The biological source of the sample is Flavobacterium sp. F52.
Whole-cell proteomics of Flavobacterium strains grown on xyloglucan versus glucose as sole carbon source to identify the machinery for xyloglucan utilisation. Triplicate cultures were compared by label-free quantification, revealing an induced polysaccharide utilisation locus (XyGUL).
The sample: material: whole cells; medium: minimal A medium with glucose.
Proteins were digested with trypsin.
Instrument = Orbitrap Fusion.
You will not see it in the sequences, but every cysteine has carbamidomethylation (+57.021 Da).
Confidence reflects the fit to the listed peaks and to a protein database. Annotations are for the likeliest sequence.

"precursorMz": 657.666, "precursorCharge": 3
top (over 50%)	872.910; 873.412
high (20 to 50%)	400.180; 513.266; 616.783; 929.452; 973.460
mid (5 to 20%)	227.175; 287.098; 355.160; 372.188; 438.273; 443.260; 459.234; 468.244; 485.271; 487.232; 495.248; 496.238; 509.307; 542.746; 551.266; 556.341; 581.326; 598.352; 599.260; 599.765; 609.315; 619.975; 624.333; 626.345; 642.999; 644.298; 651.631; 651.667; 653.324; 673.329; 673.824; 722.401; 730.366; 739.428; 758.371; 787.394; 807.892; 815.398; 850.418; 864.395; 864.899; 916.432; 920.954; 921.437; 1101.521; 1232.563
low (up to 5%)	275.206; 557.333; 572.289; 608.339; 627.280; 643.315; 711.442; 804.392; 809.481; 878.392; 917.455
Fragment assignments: 227.175 [b2+], 275.206 [y2+], 287.098 [internal DNG], 400.180 [internal LDNG], 438.273 [y3+], 485.271 [a5+], 487.232 [y8++], 495.248 [b5-H2O+], 496.238 [b5-NH3+], 509.307 [y4+], 513.266 [b5+], 542.746 [y9-NH3++], 551.266 [y9++], 598.352 [a6+], 608.339 [b6-H2O+], 609.315 [b6-NH3+], 616.783 [y10++], 619.975 [y16+++], 624.333 [y5+], 626.345 [b6+], 651.667 [prec-H2O+++], 673.329 [y11++], 711.442 [a7+], 722.401 [b7-NH3+], 739.428 [b7+], 758.371 [y13++], 787.394 [y6+], 815.398 [y14++], 864.395 [y15-NH3++], 872.910 [y15++], 873.412 [y15++ iso1], 916.432 [y7+], 920.954 [y16-NH3++], 929.452 [y16++], 973.460 [y8+], 1101.521 [y9+], 1232.563 [y10+]
Top hit: LLDNGLIMQGEYDAYKK [99%]
Chemical formula: C88H139N21O28S | Calculated mass: 1969.9819 Da | Cleavages seen: 15 of 16 | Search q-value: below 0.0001 | Neutral mass: 1969.976 Da